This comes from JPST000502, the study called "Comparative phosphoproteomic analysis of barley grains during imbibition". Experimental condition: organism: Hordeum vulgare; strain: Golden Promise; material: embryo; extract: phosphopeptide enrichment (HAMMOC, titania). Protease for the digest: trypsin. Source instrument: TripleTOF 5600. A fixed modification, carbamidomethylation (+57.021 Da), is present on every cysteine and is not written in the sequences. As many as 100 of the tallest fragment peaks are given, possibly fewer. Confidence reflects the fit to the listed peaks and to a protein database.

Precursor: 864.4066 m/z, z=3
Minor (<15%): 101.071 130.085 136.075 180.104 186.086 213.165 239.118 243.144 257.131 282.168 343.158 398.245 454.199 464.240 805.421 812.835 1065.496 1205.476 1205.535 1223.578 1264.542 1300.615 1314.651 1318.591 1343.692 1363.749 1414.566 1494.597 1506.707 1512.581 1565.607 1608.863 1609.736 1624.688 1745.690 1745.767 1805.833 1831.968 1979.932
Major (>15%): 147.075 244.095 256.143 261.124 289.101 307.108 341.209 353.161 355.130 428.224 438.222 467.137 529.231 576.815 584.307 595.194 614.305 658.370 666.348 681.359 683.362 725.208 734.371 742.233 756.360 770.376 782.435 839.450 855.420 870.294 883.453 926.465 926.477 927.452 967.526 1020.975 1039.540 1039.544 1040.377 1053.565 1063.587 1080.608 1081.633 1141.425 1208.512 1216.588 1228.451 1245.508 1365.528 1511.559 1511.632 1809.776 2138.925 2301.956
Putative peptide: VVDQQLVGQLPWSTGLQM(+15.99)QCCQ
Estimated confidence: firm
Monoisotopic mass: 2590.1978 Da
Error: +0.1 ppm
Neutral mass: 2590.198 Da
Residues whose order the peaks leave open: V1-L6
Fragment matches: Q immonium at 101.071 | y1+ at 147.075 | GQ internal at 186.086 | DQ internal at 244.095 | y2+ at 307.108 | y3+ at 467.137 | y4+ at 595.194 | b6-NH3+ at 666.348 | b6+ at 683.362 | y5-NH3+ at 725.208 | y5+ at 742.233 | b7+ at 782.435 | b8+ at 839.450 | y6+ at 870.294 | b9+ at 967.526 | y8+ at 1040.377 | b10-NH3+ at 1063.587 | b10+ at 1080.608 | y9+ at 1141.425 | y10+ at 1228.451 | b12+ at 1363.749 | y11+ at 1414.566 | y12-NH3+ at 1494.597 | y12+ at 1511.632 | b15+ at 1608.863 | y13+ at 1624.688 | y15-CH4SO+ at 1745.767 | y15+ at 1809.776 | b17-H2O+ at 1831.968